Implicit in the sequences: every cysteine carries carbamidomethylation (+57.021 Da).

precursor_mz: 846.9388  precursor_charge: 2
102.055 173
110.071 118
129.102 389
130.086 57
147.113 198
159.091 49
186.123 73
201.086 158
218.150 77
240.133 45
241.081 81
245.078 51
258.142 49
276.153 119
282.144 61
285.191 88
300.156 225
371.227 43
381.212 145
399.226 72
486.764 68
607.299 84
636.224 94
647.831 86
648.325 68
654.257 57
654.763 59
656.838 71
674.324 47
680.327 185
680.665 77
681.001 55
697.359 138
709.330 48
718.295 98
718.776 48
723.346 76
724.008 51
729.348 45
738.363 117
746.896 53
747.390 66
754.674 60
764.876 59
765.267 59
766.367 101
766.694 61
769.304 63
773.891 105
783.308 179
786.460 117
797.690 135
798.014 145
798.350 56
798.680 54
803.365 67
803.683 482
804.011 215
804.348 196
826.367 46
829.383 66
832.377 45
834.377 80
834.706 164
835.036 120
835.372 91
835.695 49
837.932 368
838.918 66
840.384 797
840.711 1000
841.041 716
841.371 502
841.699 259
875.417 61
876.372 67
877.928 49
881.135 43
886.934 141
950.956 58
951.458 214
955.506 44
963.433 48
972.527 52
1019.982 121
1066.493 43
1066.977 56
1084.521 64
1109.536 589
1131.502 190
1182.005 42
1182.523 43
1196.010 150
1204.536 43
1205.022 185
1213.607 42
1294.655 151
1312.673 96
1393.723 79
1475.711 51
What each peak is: 1109.536: y9 | 129.102: y1-H2O | 837.932: parent-H2O²⁺ | 300.156: b3 | 147.113: y1 | 102.055: a1 | 201.086: b2 | 1294.655: y11 | 381.212: y3 | 697.359: y12²⁺ | 110.071: imm H | 738.363: y6 | 773.891: b14²⁺ | 1312.673: b12 | 285.191: int. VGK | 647.831: y11²⁺ | 607.299: b11²⁺ | 1393.723: y12 | 218.150: y2 | 399.226: b4 | 656.838: b12²⁺ | 648.325: b12-NH3²⁺ | 282.144: b3-H2O | 875.417: y7 | 764.876: b14-H2O²⁺ | 130.086: y1-NH3 | 746.896: y13²⁺ | 1475.711: b13 | 729.348: b13-H2O²⁺ | 955.506: b9 | 371.227: a4 | 1213.607: b11
Best candidate: EAVVGKPHHEEVYAK, 99%
Chemical formula: C76H117N21O23
Precursor mass error: -0.0 ppm
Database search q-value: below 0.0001
Stretches of unproven order: E1-A2, G5-K6, P7-H8

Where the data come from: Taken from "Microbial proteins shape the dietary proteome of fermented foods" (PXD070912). Metaproteomic survey of 17 fermented foods, each analysed in triplicate, to measure how much microbial protein contributes to the food proteome. This subset holds three tempeh runs. The sample: material: tempeh; extract: SDS lysate, S-Trap tryptic peptides. Proteolysis was carried out with trypsin. Fragmentation by HCD; spectra measured on Orbitrap Exploris 480.